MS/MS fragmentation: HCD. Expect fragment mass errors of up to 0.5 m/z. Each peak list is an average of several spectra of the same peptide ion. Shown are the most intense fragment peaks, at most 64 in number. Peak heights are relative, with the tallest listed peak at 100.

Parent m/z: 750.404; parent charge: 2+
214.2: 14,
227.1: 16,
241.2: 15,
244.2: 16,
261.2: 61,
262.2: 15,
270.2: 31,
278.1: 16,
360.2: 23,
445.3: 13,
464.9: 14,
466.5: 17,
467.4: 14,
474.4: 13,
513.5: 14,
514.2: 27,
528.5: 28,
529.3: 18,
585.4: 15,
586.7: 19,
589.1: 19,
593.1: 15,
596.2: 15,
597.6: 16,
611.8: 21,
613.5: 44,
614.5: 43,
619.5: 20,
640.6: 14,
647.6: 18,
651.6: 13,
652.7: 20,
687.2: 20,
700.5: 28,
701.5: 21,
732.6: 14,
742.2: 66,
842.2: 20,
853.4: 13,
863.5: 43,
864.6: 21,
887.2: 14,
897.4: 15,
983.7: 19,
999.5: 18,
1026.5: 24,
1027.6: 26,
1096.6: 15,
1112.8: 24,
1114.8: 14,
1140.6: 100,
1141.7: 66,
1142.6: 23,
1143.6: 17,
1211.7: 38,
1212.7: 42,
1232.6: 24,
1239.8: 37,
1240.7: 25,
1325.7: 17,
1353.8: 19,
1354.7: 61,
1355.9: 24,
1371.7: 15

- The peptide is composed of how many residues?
  12 residues in total.

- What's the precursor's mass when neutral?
  With 1.00728 as the proton mass, (m/z − 1.00728) × 2 = 1498.793 Da.

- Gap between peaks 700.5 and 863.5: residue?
  Measured gap 163.0 versus residue mass 163.1: a match to tyrosine (Y).

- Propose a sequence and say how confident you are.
  RIPVFSYYNVNK (very high)

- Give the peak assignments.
  y_2-17 at 244.2 | y_2 at 261.2 | b_2 at 270.2 | y_3 at 360.2 | b_4 at 466.5 | y_4 at 474.4 | a_5 at 585.4 | b_5 at 613.5 | y_5-18 at 619.5 | b_6 at 700.5 | b_7 at 863.5 | b_7 isotope at 864.6 | b_8 at 1026.5 | b_9 at 1140.6 | b_9 isotope at 1141.7 | b_10 at 1239.8 | b_10 isotope at 1240.7 | y_11-18 or a_11 at 1325.7 | b_11 at 1353.8

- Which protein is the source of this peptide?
  Colicin I receptor (cirA, P17315), residues 514 to 525.

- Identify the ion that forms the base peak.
  The m/z 1140.6 peak is b_9, meaning the first 9 residues (RIPVFSYYN), charge 1+.